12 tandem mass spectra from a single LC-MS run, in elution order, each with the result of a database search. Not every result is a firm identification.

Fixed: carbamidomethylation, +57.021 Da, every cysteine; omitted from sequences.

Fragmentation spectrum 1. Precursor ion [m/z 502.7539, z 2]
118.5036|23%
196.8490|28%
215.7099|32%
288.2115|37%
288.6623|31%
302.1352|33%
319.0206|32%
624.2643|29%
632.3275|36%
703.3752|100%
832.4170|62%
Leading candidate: ATEAGSLEAR
How sure: very likely
Formula: C40H69N13O17; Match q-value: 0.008; Precursor neutral mass: 1003.493 Da; Residues whose order the peaks leave open: A1-T2, G5-R10
Ion assignments:
- y6, 632.33
- y7, 703.38
- y8, 832.42
- b3, 302.14

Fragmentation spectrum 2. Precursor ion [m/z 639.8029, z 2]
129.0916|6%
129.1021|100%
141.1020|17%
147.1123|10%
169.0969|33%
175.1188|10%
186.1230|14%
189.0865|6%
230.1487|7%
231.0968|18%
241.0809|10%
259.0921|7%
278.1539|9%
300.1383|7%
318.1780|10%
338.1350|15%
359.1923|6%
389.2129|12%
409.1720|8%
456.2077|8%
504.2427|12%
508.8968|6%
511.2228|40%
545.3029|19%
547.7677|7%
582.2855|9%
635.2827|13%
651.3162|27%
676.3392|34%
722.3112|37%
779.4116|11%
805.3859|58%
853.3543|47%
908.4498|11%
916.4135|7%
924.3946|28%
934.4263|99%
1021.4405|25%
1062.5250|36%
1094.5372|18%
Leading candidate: DTKEEMGELAR
How sure: near certain
Formula: C51H87N15O21S; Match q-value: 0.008; Precursor neutral mass: 1277.591 Da; Residues whose order the peaks leave open: G7-A10
Ion assignments:
- y1, 175.12
- y5, 545.30
- y6, 676.34
- y7, 805.39
- y8, 934.43
- y9, 1062.53
- y10++, 582.29
- y8-H2O, 916.41
- b4-H2O, 456.21
- a2, 189.09
- int(TKE), 359.19

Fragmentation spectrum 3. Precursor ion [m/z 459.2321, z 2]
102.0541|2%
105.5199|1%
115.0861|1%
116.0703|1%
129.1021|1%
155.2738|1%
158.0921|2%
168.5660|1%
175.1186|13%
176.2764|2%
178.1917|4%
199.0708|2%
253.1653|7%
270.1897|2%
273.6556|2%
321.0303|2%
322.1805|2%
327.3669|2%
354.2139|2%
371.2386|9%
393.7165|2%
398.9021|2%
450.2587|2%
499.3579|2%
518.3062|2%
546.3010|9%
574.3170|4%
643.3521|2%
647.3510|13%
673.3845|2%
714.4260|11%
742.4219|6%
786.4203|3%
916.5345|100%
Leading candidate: no peptide assigned
Precursor neutral mass: 916.450 Da

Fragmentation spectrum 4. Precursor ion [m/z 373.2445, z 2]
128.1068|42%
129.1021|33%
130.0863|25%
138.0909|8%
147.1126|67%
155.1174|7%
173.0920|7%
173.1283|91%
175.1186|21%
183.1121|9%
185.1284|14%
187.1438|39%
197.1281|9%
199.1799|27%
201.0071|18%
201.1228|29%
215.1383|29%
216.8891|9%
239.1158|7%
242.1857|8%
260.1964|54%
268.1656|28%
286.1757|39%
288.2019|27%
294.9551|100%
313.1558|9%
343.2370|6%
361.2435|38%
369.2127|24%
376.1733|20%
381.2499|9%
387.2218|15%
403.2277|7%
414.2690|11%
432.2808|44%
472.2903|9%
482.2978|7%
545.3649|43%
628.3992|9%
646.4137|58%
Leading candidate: VTLATLK
How sure: very likely
Formula: C34H64N8O10; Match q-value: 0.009; Precursor neutral mass: 744.474 Da; Residues whose order the peaks leave open: none
Ion assignments:
- y1, 147.11
- y2, 260.20
- y3, 361.24
- y4, 432.28
- y5, 545.36
- y6, 646.41
- b2, 201.12
- y1-H2O, 129.10
- y1-NH3, 130.09
- y2-H2O, 242.19
- y3-H2O, 343.24
- y4-H2O, 414.27
- y6-H2O, 628.40
- b2-H2O, 183.11
- a2, 173.13
- int(AT), 173.09
- int(LA), 185.13
- int(TL-CO), 187.14
- int(TL-H2O), 197.13
- int(TL), 215.14
- int(TLA-H2O), 268.17
- int(TLA), 286.18
- int(TLAT), 387.22

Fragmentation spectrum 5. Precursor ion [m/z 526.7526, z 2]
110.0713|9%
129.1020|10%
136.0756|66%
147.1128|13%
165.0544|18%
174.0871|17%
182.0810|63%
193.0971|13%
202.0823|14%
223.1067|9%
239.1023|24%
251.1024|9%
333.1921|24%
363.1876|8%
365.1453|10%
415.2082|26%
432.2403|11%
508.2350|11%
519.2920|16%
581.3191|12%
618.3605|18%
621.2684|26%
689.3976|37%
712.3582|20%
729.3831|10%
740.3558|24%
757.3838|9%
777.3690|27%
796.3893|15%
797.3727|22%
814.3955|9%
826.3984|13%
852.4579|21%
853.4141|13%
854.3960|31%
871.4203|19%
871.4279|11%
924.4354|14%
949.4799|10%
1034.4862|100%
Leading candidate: no peptide assigned
Precursor neutral mass: 1051.491 Da
Several fragments fit a peptide of similar m/z: NSYAVSVWK (2+), giving y1 147.11, b2 202.08, y2 333.19, b3 365.15, y4 519.29, y5 618.36, y6 689.40, y7 852.46

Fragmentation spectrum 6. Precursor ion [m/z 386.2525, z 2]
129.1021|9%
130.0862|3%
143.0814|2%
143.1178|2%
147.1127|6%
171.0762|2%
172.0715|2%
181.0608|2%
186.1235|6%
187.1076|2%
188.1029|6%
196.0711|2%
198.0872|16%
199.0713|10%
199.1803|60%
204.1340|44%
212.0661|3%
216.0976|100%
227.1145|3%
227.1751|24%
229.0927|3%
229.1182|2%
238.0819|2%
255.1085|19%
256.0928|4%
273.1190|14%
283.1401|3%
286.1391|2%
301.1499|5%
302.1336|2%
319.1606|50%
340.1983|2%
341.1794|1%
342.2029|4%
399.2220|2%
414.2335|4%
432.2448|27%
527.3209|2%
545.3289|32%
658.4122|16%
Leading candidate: LLDLLGK
How sure: likely
Precursor neutral mass: 770.490 Da
Ion assignments:
- y1, 147.11
- y2, 204.13
- y5, 545.33
- y6, 658.41
- b2, 227.18
- b3, 342.20
- y1-H2O, 129.10
- y1-NH3, 130.09
- y2-H2O, 186.12
- y2-NH3, 187.11
- y5-H2O, 527.32
- a2, 199.18
- int(DLLG), 399.22

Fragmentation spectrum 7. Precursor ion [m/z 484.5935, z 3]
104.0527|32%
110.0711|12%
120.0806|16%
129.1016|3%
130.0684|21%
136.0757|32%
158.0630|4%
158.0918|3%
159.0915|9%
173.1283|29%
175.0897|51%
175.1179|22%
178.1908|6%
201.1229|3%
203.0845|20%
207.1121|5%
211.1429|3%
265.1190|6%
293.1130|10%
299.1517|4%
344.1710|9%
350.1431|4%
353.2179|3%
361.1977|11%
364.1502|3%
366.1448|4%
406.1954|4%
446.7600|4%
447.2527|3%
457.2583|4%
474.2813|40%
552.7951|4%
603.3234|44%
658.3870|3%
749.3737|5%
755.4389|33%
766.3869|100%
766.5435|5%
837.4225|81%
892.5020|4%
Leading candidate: none found
Precursor neutral mass: 1450.759 Da

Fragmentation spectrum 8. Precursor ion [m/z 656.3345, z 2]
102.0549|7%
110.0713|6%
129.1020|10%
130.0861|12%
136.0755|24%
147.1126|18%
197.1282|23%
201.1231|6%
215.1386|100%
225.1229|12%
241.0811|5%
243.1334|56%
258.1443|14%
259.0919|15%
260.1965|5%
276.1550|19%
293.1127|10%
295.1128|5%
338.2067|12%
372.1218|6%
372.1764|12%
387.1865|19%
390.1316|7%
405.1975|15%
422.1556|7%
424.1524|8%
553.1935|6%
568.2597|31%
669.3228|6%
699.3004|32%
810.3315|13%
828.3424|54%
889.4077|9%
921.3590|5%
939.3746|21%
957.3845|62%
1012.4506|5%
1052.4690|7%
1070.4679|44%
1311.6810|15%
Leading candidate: KFM[+15.9949]EENEKLK
How sure: toss-up
Also possible: VRELEDM[+15.9949]YLK (long shot)
Different peptides fit this precursor.
Precursor neutral mass: 1310.654 Da
Ion assignments under the best match:
- y1, 147.11
- y2, 260.20
- b8, 1052.47
- y1-H2O, 129.10
- y1-NH3, 130.09
- b3-H2O, 405.20
- Imm-E, 102.05

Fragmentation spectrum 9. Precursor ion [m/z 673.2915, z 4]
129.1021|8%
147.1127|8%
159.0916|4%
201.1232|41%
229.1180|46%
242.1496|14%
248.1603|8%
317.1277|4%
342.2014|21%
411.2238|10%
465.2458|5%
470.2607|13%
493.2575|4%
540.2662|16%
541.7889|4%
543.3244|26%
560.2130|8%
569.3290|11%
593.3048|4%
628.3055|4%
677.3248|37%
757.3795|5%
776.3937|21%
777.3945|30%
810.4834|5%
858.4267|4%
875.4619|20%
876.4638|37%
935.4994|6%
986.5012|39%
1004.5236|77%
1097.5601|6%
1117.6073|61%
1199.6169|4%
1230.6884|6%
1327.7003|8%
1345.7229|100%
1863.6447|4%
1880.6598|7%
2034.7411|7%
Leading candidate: unassigned
Precursor neutral mass: 2689.137 Da

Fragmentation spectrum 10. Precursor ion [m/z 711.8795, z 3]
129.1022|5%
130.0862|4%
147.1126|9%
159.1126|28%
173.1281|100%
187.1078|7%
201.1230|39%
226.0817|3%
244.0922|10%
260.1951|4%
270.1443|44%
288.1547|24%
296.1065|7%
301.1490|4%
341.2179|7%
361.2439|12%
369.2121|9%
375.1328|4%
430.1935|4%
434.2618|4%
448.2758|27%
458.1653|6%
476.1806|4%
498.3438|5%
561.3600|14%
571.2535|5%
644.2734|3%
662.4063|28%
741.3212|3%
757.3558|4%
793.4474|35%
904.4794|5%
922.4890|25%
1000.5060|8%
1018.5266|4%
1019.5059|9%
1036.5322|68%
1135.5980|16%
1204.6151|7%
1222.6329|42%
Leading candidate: no reliable match
Precursor neutral mass: 2132.617 Da
Several fragments fit a peptide of similar m/z: SLSVNEMTLSTLK (2+), giving y1 147.11, b2 201.12, y2 260.20, b3 288.15, y3 361.24, y4 448.28, y5 561.36, y6 662.41, y7 793.45, y8 922.49, y9 1036.53, y10 1135.60, y11 1222.63

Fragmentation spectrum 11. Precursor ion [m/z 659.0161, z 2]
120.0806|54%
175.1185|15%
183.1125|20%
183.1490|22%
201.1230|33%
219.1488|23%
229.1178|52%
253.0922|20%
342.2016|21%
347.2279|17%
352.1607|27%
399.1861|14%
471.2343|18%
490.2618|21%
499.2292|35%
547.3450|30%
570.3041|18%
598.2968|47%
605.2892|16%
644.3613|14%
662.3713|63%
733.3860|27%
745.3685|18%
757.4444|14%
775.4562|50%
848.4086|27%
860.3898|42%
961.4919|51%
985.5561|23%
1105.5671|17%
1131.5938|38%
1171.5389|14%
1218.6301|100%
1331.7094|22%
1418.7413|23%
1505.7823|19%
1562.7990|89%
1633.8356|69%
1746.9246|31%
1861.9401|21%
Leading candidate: unidentified
Precursor neutral mass: 1316.018 Da

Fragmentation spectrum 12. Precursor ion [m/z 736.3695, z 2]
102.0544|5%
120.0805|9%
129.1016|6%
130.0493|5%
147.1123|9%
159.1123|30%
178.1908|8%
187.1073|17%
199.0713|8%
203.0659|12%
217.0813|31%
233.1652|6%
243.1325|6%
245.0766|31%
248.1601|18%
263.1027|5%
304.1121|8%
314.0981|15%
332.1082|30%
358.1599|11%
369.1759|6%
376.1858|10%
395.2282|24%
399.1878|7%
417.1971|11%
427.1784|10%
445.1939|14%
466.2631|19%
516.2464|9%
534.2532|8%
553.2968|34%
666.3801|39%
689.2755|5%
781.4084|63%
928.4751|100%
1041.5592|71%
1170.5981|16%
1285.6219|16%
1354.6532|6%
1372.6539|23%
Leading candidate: SEDVLLGETFFSK
How sure: very likely
Formula: C67H102N14O23; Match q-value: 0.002; Precursor neutral mass: 1470.724 Da; Residues whose order the peaks leave open: S1-E2, L6-S12
Ion assignments:
- y1, 147.11
- y8, 928.48
- y9, 1041.56
- b2, 217.08
- b3, 332.11
- y1-H2O, 129.10
- b2-H2O, 199.07
- b3-H2O, 314.10
- a3, 304.11
- Imm-E, 102.05
- Imm-F, 120.08

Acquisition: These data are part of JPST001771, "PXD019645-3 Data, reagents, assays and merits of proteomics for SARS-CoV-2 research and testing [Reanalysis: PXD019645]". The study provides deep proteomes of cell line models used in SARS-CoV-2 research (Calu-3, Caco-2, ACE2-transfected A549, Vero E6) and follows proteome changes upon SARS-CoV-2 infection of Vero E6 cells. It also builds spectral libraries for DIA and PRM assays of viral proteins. The sample: material: cells. Digestion of the proteins employed trypsin. For these measurements the instrument was Orbitrap Fusion Lumos.